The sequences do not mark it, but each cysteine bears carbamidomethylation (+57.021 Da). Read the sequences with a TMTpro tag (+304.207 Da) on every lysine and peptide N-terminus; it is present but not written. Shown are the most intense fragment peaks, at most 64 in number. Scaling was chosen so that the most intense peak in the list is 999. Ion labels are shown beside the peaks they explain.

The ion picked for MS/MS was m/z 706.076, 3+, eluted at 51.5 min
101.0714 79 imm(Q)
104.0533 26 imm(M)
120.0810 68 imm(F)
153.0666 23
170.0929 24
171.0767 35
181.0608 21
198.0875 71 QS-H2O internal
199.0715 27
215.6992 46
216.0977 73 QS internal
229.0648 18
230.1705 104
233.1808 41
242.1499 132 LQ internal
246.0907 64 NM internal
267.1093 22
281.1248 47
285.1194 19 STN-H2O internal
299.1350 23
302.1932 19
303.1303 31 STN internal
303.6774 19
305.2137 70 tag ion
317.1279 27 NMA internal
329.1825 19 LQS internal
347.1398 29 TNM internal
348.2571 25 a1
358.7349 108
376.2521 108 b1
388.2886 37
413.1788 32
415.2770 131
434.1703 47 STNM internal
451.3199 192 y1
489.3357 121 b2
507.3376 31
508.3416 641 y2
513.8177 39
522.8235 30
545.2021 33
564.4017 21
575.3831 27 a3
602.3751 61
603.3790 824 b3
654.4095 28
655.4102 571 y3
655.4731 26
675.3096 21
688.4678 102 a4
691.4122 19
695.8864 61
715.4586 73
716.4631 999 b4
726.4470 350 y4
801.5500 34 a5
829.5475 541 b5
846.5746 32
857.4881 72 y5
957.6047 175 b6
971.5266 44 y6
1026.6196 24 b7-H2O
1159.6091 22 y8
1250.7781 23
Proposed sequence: ALNILQSTNMAFGK [near certain]
Monoisotopic mass: 2115.2007 Da
Explained intensity: 81%
Protein match: Replication factor C subunit 5 (RFC5, P40937)
Residues the ladder does not order: S7-T8

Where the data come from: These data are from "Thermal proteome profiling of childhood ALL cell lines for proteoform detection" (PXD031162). Sample from Homo sapiens. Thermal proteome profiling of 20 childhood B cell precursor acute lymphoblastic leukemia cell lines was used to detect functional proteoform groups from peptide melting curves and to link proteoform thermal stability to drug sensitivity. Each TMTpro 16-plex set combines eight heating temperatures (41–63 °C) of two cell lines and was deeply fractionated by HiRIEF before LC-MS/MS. Recorded for this sample: material: cells; health: childhood B cell precursor acute lymphoblastic leukemia; extract: soluble protein after heat treatment; fraction: 56. Proteolysis was carried out with trypsin. Spectra were recorded on Q Exactive HF using HCD fragmentation.